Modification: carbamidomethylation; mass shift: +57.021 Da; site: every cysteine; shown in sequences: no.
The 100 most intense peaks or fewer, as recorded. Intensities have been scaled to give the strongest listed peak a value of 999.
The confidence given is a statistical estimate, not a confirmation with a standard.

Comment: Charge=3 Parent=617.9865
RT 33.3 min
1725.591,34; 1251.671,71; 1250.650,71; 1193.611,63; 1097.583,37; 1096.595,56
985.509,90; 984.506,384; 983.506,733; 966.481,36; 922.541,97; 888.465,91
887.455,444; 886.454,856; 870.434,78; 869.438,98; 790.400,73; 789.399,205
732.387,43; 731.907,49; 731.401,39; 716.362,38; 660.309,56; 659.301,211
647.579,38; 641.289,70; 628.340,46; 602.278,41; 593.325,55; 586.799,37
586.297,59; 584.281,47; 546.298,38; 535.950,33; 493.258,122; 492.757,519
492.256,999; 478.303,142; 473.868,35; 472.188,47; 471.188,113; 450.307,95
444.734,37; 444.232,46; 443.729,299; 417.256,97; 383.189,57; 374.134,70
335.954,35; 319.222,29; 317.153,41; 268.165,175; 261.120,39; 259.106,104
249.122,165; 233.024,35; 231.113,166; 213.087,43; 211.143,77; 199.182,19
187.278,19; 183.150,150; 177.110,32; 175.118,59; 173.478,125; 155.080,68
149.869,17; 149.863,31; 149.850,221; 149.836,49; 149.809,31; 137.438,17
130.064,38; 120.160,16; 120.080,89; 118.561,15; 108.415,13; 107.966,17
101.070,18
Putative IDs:
- EFDPLGPLPPGWEK[GG]R | 99%
Modifications: a diglycine remnant of ubiquitin on K14; Theoretical neutral mass: 1850.9315 Da; Matched intensity: 79%; Backbone bonds with an ion: 10 of 14; Species: Mus musculus; Measured neutral mass: 1850.938 Da
Annotated peaks: 492.256 = y7++ | 886.454 = y6+ | 983.506 = y7+ | 492.757 = y7++ iso1 | 887.455 = y6+ iso1 | 984.506 = y7+ iso1 | 443.729 = y6++ | 659.301 = b6+ | 789.399 = y5+ | 268.165 = internal PLG | 249.122 = a2+ | 183.150 = internal PL-CO | 478.303 = internal PLGPL | 493.258 = y7++ iso2 | 471.188 = b4-H2O+ | 259.106 = b2-H2O+ | 869.438 = b8+ | 417.256 = y2+ | 888.465 = y6+ iso2 | 985.509 = y7+ iso2 | 120.080 = immonium F | 870.434 = b8+ iso1 | 211.143 = internal PL | 790.400 = y5+ iso1 | 1250.650 = y10+ | 374.134 = b3-H2O+ | 641.289 = b6-H2O+ | 155.080 = internal GP | 175.118 = y1+ | 383.189 = internal DPLG | 660.309 = b6+ iso1 | 1096.595 = y8+ | 472.188 = b4-H2O+ iso1 | 444.232 = y6++ iso1 | 213.087 = internal DP | 732.387 = y4+ | 602.278 = b5+ | 546.298 = y3+ | 444.734 = y6++ iso2 | 966.481 = b9+

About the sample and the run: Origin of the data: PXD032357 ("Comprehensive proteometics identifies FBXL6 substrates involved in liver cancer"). The analysed material came from Mus musculus. The study asks how FBXL6 overexpression in hepatocytes drives hepatocellular carcinoma by profiling ubiquitinated proteins. Liver tissues were compared: normal liver, tumour-adjacent tissue and HCC tumours from Fbxl6 LSL;Alb-Cre and Alb-Cre mice, with two replicates per tissue group. Digested with trypsin. Fragmentation: HCD; instrument: Orbitrap Fusion.